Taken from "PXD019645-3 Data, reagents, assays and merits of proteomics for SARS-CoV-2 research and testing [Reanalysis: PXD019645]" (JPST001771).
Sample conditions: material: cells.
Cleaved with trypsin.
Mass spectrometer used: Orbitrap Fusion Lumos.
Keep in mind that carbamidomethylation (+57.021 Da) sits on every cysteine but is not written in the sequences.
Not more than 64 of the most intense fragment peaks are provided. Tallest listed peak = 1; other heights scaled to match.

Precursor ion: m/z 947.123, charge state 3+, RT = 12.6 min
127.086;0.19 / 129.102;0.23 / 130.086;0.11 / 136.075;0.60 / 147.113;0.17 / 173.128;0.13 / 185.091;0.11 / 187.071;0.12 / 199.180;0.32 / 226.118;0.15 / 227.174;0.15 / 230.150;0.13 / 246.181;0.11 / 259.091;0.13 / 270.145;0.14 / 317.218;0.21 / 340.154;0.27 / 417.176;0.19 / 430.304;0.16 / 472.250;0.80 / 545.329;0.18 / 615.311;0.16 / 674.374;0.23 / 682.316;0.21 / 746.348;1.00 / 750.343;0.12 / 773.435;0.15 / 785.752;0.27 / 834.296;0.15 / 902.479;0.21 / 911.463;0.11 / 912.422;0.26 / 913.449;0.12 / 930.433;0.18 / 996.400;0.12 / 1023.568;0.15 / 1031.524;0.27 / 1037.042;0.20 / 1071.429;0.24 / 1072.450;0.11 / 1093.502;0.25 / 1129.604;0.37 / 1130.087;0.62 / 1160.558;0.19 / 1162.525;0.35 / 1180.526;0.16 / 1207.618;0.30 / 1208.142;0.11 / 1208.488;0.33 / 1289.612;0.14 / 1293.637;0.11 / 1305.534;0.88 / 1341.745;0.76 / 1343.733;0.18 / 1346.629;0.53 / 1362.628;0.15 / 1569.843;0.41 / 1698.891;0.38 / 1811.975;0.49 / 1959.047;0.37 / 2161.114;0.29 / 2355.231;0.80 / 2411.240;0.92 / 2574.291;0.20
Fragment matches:
m/z 746.348: b7
m/z 136.075: imm. Y
m/z 1346.629: y12
m/z 1162.525: b11-H2O
m/z 1031.524: y9
m/z 912.422: b9-H2O
m/z 1093.502: b10
m/z 129.102: y1-H2O
m/z 674.374: y6
m/z 317.218: y3
m/z 902.479: y8
m/z 682.316: b13-NH3++
m/z 1160.558: y10
m/z 930.433: b9
m/z 545.329: y5
m/z 147.113: y1
m/z 615.311: b6
m/z 1180.526: b11
m/z 430.304: y4
m/z 773.435: y7
m/z 1362.628: b13-H2O
m/z 1289.612: y11
m/z 185.091: b4-NH3++
m/z 130.086: y1-NH3
m/z 246.181: y2
Rank 1: KGAETQMPSYSLSLGEEEEVEDLAVK (high)
Modified residues: none
Molecular formula: C121H195N29O47S
Calculated mass: 2838.3481 Da
Explained intensity: 35%
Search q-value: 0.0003